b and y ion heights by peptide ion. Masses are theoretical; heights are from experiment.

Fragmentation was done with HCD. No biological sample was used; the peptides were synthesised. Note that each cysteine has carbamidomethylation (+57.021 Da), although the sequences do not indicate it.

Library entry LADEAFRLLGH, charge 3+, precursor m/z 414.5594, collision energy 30
<peaks>
• 156.077 (100) <y1>
• 185.128 (23) <b2>
• 213.098 (67) <y2>
• 300.155 (2) <b3>
• 326.182 (12) <y3>
• 371.722 (8) <y6^2+>
• 407.240 (22) <y7^2+>
• 439.266 (7) <y4>
• 471.761 (35) <y8^2+>
• 529.275 (73) <y9^2+>
• 564.793 (82) <y10^2+>
• 595.367 (14) <y5>
• 742.436 (27) <y6>
• 803.405 (7) <b7>
• 813.473 (34) <y7>
• 916.489 (17) <b8>
• 942.516 (11) <y8>
• 1057.542 (4) <y9>
</peaks>

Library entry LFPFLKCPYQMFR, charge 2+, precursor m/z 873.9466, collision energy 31
<peaks>
• 175.119 (7) <y1>
• 261.160 (18) <b2>
• 358.213 (33) <b3>
• 453.228 (5) <y3>
• 565.268 (6) <y8^2+>
• 621.810 (11) <y9^2+>
• 695.344 (9) <y10^2+>
• 743.870 (100) <y11^2+>
• 841.403 (49) <y6>
• 906.491 (6) <b7>
• 1001.433 (69) <y7>
• 1129.528 (41) <y8>
• 1242.612 (15) <y9>
• 1389.681 (8) <y10>
• 1486.733 (17) <y11>
</peaks>

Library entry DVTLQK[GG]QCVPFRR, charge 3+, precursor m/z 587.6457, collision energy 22
<peaks>
• 215.103 (14) <b2>
• 288.174 (1) <y4^2+>
• 316.150 (8) <b3>
• 429.234 (2) <b4>
• 481.753 (4) <y7^2+>
• 602.822 (12) <y8^2+>
• 666.851 (33) <y9^2+>
• 723.393 (29) <y10^2+>
• 773.917 (100) <y11^2+>
</peaks>

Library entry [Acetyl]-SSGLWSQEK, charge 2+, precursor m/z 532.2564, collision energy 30
<peaks>
• 147.113 (21) <y1>
• 274.103 (49) <b3>
• 276.155 (10) <y2>
• 339.166 (3) <y5^2+>
• 387.187 (28) <b4>
• 395.708 (7) <y6^2+>
• 404.214 (6) <y3>
• 491.246 (49) <y4>
• 573.267 (6) <b5>
• 660.299 (4) <b6>
• 677.325 (100) <y5>
• 790.409 (16) <y6>
• 847.431 (15) <y7>
• 934.463 (8) <y8>
</peaks>

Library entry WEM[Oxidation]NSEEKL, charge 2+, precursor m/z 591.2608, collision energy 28
<peaks>
• 132.102 (11) <y1>
• 260.197 (39) <y2>
• 316.129 (45) <b2>
• 389.239 (25) <y3>
• 433.700 (3) <y7^2+>
• 463.165 (17) <b3>
• 498.221 (3) <y8^2+>
• 518.282 (10) <y4>
• 525.714 (3) <b8^2+>
• 577.208 (4) <b4>
• 605.314 (13) <y5>
• 664.240 (7) <b5>
• 719.357 (30) <y6>
• 793.282 (7) <b6>
• 866.392 (100) <y7>
• 922.325 (13) <b7>
• 995.435 (82) <y8>
</peaks>

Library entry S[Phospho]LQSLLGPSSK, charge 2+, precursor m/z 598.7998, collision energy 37
<peaks>
• 147.113 (18) <y1>
• 234.145 (18) <y2>
• 281.090 (5) <b2>
• 321.177 (7) <y3>
• 409.148 (5) <b3>
• 418.230 (42) <y4>
• 475.251 (100) <y5>
• 588.335 (60) <y6>
• 701.419 (25) <y7>
• 788.451 (79) <y8>
• 916.510 (12) <y9>
</peaks>